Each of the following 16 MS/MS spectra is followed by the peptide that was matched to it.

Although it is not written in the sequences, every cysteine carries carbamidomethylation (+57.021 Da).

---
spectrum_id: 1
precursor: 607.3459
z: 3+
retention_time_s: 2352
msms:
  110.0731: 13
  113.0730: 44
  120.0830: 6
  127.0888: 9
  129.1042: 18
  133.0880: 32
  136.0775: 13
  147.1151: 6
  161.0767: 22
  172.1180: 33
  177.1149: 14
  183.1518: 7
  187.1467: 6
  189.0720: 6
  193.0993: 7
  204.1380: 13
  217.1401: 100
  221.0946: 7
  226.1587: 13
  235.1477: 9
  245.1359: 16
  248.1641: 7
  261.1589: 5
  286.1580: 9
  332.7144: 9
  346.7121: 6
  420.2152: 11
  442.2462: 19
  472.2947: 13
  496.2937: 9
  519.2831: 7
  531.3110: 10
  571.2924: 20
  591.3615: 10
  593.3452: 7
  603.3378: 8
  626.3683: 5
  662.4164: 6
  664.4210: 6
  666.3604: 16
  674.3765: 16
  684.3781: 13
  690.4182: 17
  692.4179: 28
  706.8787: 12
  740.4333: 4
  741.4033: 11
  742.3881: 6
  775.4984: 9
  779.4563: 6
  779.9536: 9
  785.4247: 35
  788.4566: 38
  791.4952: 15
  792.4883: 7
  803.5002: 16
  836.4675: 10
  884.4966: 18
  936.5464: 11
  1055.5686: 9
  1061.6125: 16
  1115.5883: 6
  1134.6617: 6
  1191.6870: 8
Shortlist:
1) MLPLREPVVTLEGHTK | 0.99
Theoretical neutral mass: 1819.0026 Da; Bonds covered: 8 of 15; Protein: Coronin-1A (CORO1A, P31146); Position in protein: 117-132
What each peak is: 110.0731: Imm-H, 129.1042: y1-H2O, 147.1151: y1, 217.1401: a2, 245.1359: b2, 248.1641: y2, 442.2462: y4, 496.2937: PLRE internal, 571.2924: y5, 593.3452: PLREP internal, 666.3604: y6-H2O, 674.3765: y12-H2O++, 684.3781: y6, 692.4179: PLREPV internal, 779.4563: y14-H2O++, 779.9536: y14-H2O++ isotope, 785.4247: y7, 788.4566: y14++, 884.4966: y8, 936.5464: b8

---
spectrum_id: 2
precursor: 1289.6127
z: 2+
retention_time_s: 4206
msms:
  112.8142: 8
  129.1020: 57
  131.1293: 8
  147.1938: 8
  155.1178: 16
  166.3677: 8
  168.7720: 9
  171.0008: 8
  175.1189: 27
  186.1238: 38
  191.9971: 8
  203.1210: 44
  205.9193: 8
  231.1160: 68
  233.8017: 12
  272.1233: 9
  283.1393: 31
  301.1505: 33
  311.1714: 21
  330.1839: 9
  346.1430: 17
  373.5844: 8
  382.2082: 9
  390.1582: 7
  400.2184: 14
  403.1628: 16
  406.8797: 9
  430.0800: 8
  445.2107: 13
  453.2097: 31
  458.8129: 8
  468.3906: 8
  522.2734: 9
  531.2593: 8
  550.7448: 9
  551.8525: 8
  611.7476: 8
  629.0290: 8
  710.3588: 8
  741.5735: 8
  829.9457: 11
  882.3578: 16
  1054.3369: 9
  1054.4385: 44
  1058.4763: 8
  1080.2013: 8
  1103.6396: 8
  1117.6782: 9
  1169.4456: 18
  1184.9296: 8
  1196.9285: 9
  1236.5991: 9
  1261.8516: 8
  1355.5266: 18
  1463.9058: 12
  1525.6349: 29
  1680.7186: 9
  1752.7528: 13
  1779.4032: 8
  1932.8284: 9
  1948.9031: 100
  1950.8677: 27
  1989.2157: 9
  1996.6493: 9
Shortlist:
1) VMVDGKPVNLGLWDTAGQEDYDR | 0.99
Theoretical neutral mass: 2577.2170 Da; Bonds covered: 8 of 22
What each peak is: 175.1189: y1, 203.1210: a2, 231.1160: b2, 272.1233: VDG internal, 301.1505: DGK internal, 311.1714: PVN internal, 330.1839: b3, 346.1430: MVD internal, 400.2184: VDGK internal, 403.1628: WDT internal, 445.2107: b4, 453.2097: y3, 710.3588: b7-NH3, 882.3578: y7, 1054.4385: y9, 1948.9031: y17

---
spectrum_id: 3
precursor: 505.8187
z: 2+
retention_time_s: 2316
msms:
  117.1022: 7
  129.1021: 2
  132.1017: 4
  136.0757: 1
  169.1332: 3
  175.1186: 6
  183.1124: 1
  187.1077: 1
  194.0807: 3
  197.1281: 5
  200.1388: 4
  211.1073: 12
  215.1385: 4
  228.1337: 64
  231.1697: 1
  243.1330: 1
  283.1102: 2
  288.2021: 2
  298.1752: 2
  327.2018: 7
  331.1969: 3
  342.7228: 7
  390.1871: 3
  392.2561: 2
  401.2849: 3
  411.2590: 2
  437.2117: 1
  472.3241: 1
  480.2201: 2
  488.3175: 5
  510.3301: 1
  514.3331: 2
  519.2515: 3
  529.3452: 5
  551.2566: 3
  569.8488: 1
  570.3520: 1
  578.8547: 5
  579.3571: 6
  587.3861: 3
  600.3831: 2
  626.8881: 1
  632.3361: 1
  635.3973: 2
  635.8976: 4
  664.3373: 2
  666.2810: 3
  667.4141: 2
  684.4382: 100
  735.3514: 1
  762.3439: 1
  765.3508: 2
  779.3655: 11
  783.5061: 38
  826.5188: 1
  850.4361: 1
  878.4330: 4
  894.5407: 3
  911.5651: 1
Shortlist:
1) VQVPVTLVR | 0.99
Theoretical neutral mass: 1009.6284 Da; Bonds covered: 6 of 8; Protein: Recombining binding protein suppressor of hairless (RBPJ, Q06330); Position in protein: 422-430
What each peak is: 169.1332: VP-CO internal, 175.1186: y1, 197.1281: VP internal, 200.1388: a2, 211.1073: b2-NH3, 215.1385: TL internal, 228.1337: b2, 298.1752: PVT internal, 327.2018: b3, 342.7228: y6++, 392.2561: y7++, 411.2590: PVTL internal, 488.3175: y4, 510.3301: PVTLV internal, 587.3861: y5, 667.4141: y6-NH3, 684.4382: y6, 783.5061: y7, 894.5407: y8-NH3, 911.5651: y8

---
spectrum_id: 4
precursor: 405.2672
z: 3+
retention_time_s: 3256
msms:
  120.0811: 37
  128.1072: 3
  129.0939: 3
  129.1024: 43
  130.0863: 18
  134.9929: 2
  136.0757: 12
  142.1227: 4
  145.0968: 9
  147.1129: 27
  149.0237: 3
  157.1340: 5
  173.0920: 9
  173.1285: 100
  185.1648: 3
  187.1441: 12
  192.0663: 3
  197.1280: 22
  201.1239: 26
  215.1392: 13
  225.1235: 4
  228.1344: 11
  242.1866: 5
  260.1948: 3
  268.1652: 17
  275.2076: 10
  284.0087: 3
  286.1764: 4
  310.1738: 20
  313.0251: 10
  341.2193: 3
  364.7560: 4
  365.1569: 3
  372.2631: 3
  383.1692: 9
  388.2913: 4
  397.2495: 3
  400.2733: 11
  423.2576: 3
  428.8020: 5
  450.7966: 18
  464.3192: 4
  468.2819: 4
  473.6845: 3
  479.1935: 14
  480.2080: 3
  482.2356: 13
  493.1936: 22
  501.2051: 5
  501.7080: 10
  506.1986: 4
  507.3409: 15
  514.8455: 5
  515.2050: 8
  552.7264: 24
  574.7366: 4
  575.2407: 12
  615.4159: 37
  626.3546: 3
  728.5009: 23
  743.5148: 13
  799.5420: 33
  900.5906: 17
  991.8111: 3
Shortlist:
1) TVLTALGGILKK | 0.99
Theoretical neutral mass: 1212.7806 Da; Bonds covered: 8 of 11; Protein: Myoglobin (MB, P02144); Position in protein: 68-79
What each peak is: 129.1024: y1-H2O, 130.0863: y1-NH3, 145.0968: TA-CO internal, 147.1129: y1, 173.0920: TA internal, 173.1285: a2, 187.1441: LT-CO internal, 197.1280: LT-H2O internal, 201.1239: b2, 215.1392: LT internal, 228.1344: LGG internal, 242.1866: LK internal, 268.1652: LTA-H2O internal, 275.2076: y2, 286.1764: LTA internal, 341.2193: LGGI internal, 364.7560: y7++, 388.2913: y3, 397.2495: b4-H2O, 400.2733: y8++, 450.7966: y9++, 468.2819: b5-H2O, 507.3409: y10++, 615.4159: y6, 728.5009: y7, 799.5420: y8, 900.5906: y9

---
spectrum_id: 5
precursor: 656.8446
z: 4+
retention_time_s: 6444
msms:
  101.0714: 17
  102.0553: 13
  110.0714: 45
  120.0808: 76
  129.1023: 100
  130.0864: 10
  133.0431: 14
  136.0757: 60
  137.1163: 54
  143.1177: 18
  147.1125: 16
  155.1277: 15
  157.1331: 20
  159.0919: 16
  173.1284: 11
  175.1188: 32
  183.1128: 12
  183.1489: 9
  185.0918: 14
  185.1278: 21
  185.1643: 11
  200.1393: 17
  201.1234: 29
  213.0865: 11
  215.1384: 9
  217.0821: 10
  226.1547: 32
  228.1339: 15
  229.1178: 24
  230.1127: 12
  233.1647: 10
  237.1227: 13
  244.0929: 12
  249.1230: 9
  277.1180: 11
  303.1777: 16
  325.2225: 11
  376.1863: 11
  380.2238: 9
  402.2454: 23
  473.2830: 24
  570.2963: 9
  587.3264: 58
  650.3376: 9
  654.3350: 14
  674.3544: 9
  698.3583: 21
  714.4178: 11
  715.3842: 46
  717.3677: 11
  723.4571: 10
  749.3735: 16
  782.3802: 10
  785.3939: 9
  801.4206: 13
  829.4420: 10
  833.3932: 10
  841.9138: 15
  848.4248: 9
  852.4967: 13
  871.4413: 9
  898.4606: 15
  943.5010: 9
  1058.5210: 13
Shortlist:
1) DPKVEFLLNAHSSKDEVQNAVQR | 0.99
Theoretical neutral mass: 2623.3354 Da; Bonds covered: 12 of 22; Protein: Collagen alpha-3(VI) chain (COL6A3, P12111); Position in protein: 1279-1301
What each peak is: 101.0714: Imm-Q, 102.0553: Imm-E, 110.0714: Imm-H, 120.0808: Imm-F, 175.1188: y1, 185.0918: a2, 213.0865: b2, 303.1777: y2, 325.2225: PKV internal, 376.1863: VEF internal, 402.2454: y3, 473.2830: y4, 570.2963: y5-NH3, 587.3264: y5, 714.4178: PKVEFL internal, 715.3842: y6, 749.3735: y13++, 829.4420: b7, 833.3932: y15-NH3++, 841.9138: y15++, 898.4606: y16++, 943.5010: y8, 1058.5210: y9

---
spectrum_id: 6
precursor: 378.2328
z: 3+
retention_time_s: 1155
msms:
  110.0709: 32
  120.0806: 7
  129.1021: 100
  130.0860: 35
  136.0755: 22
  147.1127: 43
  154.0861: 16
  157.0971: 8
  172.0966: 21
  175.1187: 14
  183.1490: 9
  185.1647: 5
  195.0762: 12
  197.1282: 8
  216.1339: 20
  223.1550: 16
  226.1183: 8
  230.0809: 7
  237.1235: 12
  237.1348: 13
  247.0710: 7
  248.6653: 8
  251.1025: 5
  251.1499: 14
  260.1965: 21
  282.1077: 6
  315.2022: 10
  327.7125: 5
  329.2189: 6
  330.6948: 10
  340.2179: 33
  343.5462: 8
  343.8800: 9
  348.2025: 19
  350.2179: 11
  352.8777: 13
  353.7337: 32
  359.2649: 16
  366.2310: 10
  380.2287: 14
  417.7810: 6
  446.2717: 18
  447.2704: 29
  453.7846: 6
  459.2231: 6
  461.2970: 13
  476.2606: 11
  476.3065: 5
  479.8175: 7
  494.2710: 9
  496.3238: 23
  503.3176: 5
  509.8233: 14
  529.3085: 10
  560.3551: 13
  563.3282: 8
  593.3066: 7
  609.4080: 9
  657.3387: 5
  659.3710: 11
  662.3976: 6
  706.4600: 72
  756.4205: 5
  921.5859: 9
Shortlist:
1) NPSKPLHVIK | 0.99
Theoretical neutral mass: 1131.6764 Da; Bonds covered: 9 of 9; Protein: WD repeat-containing protein 1 (WDR1, O75083); Position in protein: 308-317
What each peak is: 110.0709: Imm-H, 129.1021: y1-H2O, 130.0860: y1-NH3, 147.1127: y1, 195.0762: b2-NH3, 248.6653: y4++, 260.1965: y2, 282.1077: b3-NH3, 340.2179: y9+++, 348.2025: PLH internal, 350.2179: LHV internal, 353.7337: y6++, 359.2649: y3, 417.7810: y7++, 447.2704: PLHV internal, 461.2970: y8++, 496.3238: y4, 509.8233: y9++, 560.3551: PLHVI internal, 609.4080: y5, 706.4600: y6, 756.4205: b7-H2O, 921.5859: y8

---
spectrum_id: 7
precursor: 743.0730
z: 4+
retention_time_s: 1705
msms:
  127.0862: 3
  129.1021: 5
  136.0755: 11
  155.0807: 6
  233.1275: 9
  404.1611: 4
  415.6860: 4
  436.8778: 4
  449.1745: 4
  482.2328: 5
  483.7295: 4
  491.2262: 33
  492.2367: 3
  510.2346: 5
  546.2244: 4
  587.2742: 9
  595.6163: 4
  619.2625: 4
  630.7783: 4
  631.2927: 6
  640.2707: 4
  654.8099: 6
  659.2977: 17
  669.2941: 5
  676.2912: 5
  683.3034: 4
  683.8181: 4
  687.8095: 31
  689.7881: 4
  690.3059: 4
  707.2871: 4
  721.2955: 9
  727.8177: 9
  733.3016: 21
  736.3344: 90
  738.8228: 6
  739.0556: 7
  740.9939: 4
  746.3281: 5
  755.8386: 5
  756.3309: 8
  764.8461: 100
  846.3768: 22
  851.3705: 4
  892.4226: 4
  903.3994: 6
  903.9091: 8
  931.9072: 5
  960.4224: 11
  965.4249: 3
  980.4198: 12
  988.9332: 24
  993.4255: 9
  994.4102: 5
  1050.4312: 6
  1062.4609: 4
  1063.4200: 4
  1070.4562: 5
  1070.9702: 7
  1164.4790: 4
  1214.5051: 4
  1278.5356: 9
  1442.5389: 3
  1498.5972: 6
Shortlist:
1) GGSRNM(ox)GGPYGGGNYGPGGSGGSGGYGGRSRY | 0.90
Theoretical neutral mass: 2968.2655 Da; Bonds covered: 15 of 31; Protein: Heterogeneous nuclear ribonucleoproteins A2/B1 (HNRNPA2B1, P22626); Position in protein: 322-353
What each peak is: 127.0862: GP-CO internal, 136.0755: Imm-Y, 155.0807: GP internal, 415.6860: b9++, 491.2262: y16+++, 510.2346: y17+++, 587.2742: y12++, 619.2625: b6, 630.7783: y13++, 659.2977: y14++, 676.2912: b7, 687.8095: y15++, 721.2955: b15++, 727.8177: y16-NH3++, 733.3016: b8, 736.3344: y16++, 738.8228: parent-NH3++++, 746.3281: y24+++, 755.8386: y17-H2O++, 756.3309: y17-NH3++, 764.8461: y17++, 846.3768: y18++, 903.3994: y19++, 903.9091: y19++ isotope, 931.9072: y20++, 960.4224: y21++, 965.4249: a10, 980.4198: y22-NH3++, 988.9332: y22++, 993.4255: b10, 1050.4312: b11, 1070.4562: y23++, 1164.4790: b13, 1278.5356: b14, 1498.5972: b16

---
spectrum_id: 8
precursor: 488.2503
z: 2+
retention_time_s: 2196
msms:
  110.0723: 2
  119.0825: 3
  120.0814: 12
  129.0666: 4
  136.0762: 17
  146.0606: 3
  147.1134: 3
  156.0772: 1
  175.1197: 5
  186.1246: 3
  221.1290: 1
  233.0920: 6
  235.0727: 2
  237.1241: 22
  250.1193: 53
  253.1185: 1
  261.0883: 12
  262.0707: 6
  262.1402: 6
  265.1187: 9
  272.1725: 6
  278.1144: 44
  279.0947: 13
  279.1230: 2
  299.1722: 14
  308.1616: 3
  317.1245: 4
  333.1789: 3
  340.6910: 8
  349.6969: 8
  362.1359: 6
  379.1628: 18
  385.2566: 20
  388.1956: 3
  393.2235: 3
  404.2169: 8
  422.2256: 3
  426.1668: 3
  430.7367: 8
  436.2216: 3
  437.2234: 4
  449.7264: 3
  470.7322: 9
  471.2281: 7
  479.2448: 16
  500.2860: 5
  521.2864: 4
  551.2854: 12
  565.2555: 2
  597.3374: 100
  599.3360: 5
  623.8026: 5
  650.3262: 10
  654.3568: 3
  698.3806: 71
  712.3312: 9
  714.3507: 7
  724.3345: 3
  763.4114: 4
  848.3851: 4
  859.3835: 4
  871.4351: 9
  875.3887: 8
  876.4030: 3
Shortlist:
1) NYTPDLPR | 0.99
Theoretical neutral mass: 974.4821 Da; Bonds covered: 6 of 7
What each peak is: 136.0762: Imm-Y, 175.1197: y1, 237.1241: YT-CO internal, 250.1193: a2, 261.0883: b2-NH3, 265.1187: YT internal, 272.1725: y2, 278.1144: b2, 299.1722: y5++, 340.6910: y6-H2O++, 349.6969: y6++, 362.1359: b3-NH3, 379.1628: b3, 385.2566: y3, 422.2256: y7-H2O++, 479.2448: parent-H2O++, 500.2860: y4, 597.3374: y5, 698.3806: y6

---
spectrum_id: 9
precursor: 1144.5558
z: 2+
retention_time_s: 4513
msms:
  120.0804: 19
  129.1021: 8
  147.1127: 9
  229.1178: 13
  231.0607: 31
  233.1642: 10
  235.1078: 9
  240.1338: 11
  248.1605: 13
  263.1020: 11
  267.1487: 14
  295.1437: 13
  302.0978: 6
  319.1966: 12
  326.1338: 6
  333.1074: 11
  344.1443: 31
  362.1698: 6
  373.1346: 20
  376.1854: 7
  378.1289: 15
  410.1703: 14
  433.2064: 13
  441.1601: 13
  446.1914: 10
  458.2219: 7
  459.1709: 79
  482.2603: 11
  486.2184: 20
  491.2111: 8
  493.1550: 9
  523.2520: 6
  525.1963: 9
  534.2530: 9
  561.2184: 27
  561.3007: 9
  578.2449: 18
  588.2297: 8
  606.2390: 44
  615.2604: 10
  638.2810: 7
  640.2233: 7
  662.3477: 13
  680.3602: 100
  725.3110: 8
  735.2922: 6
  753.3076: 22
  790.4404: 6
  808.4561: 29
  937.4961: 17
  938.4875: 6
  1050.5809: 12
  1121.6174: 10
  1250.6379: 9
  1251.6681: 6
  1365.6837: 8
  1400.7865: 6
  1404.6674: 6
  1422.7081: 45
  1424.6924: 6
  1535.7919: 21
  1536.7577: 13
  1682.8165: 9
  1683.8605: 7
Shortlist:
1) DDLDFFIGDEAIEKPTYATK | 0.99
Theoretical neutral mass: 2287.0896 Da; Bonds covered: 16 of 19; Protein: Actin-related protein 3 (ACTR3, P61158); Position in protein: 56-75
What each peak is: 120.0804: Imm-F, 129.1021: y1-H2O, 147.1127: y1, 229.1178: DL internal, 231.0607: b2, 235.1078: YA internal, 248.1605: y2, 263.1020: DF internal, 267.1487: FF-CO internal, 295.1437: FF internal, 302.0978: GDE internal, 319.1966: y3, 326.1338: b3-H2O, 344.1443: b3, 362.1698: PTY internal, 373.1346: GDEA internal, 376.1854: LDF internal, 410.1703: DFF internal, 433.2064: FIGD internal, 441.1601: b4-H2O, 459.1709: b4, 482.2603: y4, 491.2111: DLDF internal, 523.2520: LDFF internal, 534.2530: PTYAT internal, 578.2449: a5, 588.2297: b5-H2O, 606.2390: b5, 662.3477: y6-H2O, 680.3602: y6, 725.3110: a6, 735.2922: b6-H2O, 753.3076: b6, 790.4404: y7-H2O, 808.4561: y7, 937.4961: y8, 1050.5809: y9, 1121.6174: y10, 1365.6837: y12, 1422.7081: y13, 1535.7919: y14

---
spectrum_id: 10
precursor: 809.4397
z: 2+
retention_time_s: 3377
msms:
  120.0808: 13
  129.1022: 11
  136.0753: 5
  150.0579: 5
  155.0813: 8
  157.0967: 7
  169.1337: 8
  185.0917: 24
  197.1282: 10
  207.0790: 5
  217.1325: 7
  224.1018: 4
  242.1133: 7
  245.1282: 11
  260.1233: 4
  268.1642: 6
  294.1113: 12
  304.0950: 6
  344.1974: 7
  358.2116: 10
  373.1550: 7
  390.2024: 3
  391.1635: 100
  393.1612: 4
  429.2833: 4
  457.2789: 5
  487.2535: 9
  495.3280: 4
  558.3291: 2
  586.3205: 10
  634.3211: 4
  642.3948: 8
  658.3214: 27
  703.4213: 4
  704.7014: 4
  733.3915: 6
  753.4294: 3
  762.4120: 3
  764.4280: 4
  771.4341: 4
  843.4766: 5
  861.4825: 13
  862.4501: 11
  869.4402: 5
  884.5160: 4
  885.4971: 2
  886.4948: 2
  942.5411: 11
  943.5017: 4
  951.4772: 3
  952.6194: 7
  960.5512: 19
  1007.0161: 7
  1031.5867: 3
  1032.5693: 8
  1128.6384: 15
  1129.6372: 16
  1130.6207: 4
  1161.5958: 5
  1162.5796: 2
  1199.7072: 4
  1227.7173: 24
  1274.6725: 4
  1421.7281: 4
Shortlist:
1) VPFLEFKVPGIPSGM | 0.99
Theoretical neutral mass: 1616.8636 Da; Bonds covered: 11 of 14; Protein: Sulfotransferase 1A2 (SULT1A2, P50226); Position in protein: 79-93
What each peak is: 120.0808: Imm-F, 150.0579: y1, 155.0813: PG internal, 157.0967: PS-CO internal, 169.1337: a2, 185.0917: PS internal, 197.1282: b2, 207.0790: y2, 217.1325: PF-CO internal, 224.1018: PSG-H2O internal, 242.1133: PSG internal, 245.1282: PF internal, 268.1642: PGI internal, 294.1113: y3, 344.1974: b3, 358.2116: PFL internal, 373.1550: y4-H2O, 390.2024: FLE internal, 391.1635: y4, 429.2833: a4, 457.2789: b4, 487.2535: PFLE internal, 558.3291: a5, 586.3205: b5, 634.3211: PFLEF internal, 658.3214: y7, 733.3915: b6, 762.4120: PFLEFK internal, 843.4766: b7-H2O, 861.4825: b7, 942.5411: b8-H2O, 960.5512: b8, 1161.5958: y11, 1227.7173: b11, 1274.6725: y12

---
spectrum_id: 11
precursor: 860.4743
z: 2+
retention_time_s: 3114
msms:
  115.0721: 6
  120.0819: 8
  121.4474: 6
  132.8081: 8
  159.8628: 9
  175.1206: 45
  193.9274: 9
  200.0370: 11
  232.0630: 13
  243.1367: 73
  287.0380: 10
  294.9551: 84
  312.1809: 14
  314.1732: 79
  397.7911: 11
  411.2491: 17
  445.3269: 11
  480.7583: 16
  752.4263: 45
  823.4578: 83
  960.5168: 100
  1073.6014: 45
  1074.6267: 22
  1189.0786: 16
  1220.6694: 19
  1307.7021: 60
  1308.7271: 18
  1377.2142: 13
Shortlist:
1) LEAVSFLHANNIVHR | 0.99
Theoretical neutral mass: 1718.9216 Da; Bonds covered: 11 of 14; Protein: Phosphorylase b kinase gamma catalytic chain, liver/testis isoform (PHKG2, P15735); Position in protein: 138-152
What each peak is: 120.0819: Imm-F, 175.1206: y1, 243.1367: b2, 312.1809: y2, 314.1732: b3, 411.2491: y3, 480.7583: y8++, 752.4263: y6, 823.4578: y7, 960.5168: y8, 1073.6014: y9, 1220.6694: y10, 1307.7021: y11

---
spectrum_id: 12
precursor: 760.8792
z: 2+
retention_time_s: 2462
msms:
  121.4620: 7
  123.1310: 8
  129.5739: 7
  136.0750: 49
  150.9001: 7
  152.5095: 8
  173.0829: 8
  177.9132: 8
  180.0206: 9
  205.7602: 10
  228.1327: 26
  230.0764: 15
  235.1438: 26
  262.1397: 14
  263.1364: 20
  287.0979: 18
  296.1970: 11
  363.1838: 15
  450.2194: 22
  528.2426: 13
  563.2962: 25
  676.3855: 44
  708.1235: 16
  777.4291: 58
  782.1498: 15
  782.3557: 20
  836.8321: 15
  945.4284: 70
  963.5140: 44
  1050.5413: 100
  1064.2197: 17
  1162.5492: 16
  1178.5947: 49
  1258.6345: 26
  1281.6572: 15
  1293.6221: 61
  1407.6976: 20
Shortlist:
1) INDGASWTIISTDK | 0.99
Theoretical neutral mass: 1519.7518 Da; Bonds covered: 11 of 13; Protein: Recombining binding protein suppressor of hairless (RBPJ, Q06330); Position in protein: 322-335
What each peak is: 228.1327: b2, 230.0764: ND internal, 262.1397: y2, 287.0979: NDG internal, 363.1838: y3, 450.2194: y4, 563.2962: y5, 676.3855: y6, 777.4291: y7, 963.5140: y8, 1050.5413: y9, 1178.5947: y11, 1293.6221: y12, 1407.6976: y13

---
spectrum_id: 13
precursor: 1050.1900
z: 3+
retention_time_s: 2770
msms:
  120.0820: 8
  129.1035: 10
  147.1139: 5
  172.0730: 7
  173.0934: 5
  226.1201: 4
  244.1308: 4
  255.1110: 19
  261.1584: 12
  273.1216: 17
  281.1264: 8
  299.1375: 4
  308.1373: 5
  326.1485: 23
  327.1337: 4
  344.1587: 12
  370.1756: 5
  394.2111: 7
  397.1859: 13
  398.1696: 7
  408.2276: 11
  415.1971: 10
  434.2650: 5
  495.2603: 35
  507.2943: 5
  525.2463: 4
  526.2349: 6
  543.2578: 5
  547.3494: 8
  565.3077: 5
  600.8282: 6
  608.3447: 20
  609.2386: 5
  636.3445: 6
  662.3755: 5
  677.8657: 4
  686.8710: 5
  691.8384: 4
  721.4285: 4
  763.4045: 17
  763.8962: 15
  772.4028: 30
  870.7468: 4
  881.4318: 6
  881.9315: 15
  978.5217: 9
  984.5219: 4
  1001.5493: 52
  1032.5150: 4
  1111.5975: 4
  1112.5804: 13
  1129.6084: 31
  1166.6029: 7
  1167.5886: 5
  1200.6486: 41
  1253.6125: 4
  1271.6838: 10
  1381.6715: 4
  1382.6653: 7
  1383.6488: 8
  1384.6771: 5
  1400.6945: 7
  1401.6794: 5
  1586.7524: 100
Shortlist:
1) LRNLGM(ox)TDAFELGKADFSGMSQTDLSLSK | 0.90
Theoretical neutral mass: 3147.5217 Da; Bonds covered: 9 of 28; Protein: Serpin B6 (SERPINB6, P35237); Position in protein: 286-314
What each peak is: 120.0820: Imm-F, 129.1035: y1-H2O, 147.1139: y1, 434.2650: y4, 547.3494: y5, 662.3755: y6, 691.8384: y13-H2O++, 978.5217: y9, 1253.6125: y12, 1382.6653: y13-H2O, 1383.6488: y13-NH3, 1400.6945: y13, 1401.6794: b26++, 1586.7524: y15

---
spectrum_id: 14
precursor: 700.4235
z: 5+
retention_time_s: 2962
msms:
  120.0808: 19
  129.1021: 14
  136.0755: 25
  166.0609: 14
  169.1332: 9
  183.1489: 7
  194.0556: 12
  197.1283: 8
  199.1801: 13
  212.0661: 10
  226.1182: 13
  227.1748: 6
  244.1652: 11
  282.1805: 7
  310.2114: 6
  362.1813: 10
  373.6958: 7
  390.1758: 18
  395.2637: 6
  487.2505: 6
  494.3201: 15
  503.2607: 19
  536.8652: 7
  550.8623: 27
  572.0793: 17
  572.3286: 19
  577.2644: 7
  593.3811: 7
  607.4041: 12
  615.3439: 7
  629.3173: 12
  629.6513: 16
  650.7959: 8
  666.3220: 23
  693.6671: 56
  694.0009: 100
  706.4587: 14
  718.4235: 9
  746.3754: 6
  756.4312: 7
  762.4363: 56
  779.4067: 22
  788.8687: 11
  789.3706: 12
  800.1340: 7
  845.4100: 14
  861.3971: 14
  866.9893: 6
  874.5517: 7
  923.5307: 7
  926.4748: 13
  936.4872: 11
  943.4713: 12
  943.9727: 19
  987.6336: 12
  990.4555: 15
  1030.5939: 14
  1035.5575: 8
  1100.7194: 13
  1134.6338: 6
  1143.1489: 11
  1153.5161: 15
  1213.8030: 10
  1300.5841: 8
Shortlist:
1) LLKTHLPLALLPQTLLDQKVKVVYVARNAKD | 0.90
Theoretical neutral mass: 3497.0861 Da; Bonds covered: 12 of 30
What each peak is: 136.0755: Imm-Y, 169.1332: b3-H2O++, 199.1801: a2, 227.1748: b2, 282.1805: PLA internal, 395.2637: LPLA internal, 494.3201: b9++, 550.8623: b10++, 593.3811: b5, 607.4041: b11++, 706.4587: b6, 762.4363: y20+++, 800.1340: y21+++, 866.9893: y15++, 923.5307: y16++, 936.4872: y8, 987.6336: b9, 1030.5939: y18++, 1035.5575: y9, 1100.7194: b10, 1134.6338: y10, 1143.1489: y20++, 1213.8030: b11

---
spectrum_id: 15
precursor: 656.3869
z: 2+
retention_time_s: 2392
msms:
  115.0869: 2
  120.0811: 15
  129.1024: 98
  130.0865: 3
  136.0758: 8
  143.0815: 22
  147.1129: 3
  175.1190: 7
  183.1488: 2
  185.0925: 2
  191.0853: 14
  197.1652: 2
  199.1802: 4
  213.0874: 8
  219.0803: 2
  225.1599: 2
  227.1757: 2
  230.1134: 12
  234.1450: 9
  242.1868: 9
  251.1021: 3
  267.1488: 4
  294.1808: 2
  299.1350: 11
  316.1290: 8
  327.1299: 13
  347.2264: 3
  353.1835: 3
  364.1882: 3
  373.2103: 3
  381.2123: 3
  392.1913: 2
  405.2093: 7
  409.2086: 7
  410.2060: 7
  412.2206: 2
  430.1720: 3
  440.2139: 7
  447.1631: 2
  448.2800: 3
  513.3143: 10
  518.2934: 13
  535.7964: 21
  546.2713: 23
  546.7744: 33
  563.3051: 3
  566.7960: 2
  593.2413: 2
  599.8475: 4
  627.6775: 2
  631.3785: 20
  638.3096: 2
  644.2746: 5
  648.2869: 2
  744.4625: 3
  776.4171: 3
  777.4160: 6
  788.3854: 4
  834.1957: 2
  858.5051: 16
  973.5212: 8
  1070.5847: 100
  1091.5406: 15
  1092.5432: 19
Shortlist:
1) LKPDNILITER | 0.99
Theoretical neutral mass: 1310.7558 Da; Bonds covered: 8 of 10; Protein: Serine/threonine-protein kinase 35 (STK35, Q8TDR2); Position in protein: 361-371
What each peak is: 175.1190: y1, 225.1599: b2-NH3, 242.1868: b2, 327.1299: PDN internal, 405.2093: y3, 440.2139: PDNI internal, 518.2934: y4, 535.7964: y9++, 599.8475: y10++, 631.3785: y5, 744.4625: y6, 858.5051: y7, 1070.5847: y9

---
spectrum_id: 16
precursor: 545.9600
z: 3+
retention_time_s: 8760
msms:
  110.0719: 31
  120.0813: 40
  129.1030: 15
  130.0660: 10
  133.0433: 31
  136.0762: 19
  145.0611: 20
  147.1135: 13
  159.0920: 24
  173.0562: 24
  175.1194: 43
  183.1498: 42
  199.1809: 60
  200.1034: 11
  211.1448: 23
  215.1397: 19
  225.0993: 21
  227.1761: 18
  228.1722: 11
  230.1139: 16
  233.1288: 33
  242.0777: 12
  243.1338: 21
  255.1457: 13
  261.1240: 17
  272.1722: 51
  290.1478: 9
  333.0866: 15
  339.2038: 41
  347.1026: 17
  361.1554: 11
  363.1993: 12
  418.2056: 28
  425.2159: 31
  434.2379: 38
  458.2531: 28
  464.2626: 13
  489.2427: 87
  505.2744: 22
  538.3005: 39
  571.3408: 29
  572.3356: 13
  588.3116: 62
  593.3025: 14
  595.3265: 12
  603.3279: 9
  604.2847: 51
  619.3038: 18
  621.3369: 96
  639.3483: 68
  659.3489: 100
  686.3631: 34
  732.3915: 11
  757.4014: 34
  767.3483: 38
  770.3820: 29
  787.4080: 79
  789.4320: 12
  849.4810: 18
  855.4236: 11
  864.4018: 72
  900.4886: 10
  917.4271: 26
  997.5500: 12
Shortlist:
1) HSSLITPLQAVAQRD | 0.90
Theoretical neutral mass: 1634.8740 Da; Bonds covered: 11 of 14; Protein: DNA-dependent protein kinase catalytic subunit (PRKDC, P78527); Position in protein: 2787-2801
What each peak is: 110.0719: Imm-H, 225.0993: b2, 290.1478: y2, 339.2038: PLQ internal, 418.2056: y3, 425.2159: b4, 489.2427: y4, 538.3005: b5, 588.3116: y5, 621.3369: b6-H2O, 639.3483: b6, 659.3489: y6, 770.3820: y7-NH3, 787.4080: y7, 849.4810: b8, 900.4886: y8, 997.5500: y9

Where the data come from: Organism(s): Homo sapiens. The fragmentation method was HCD.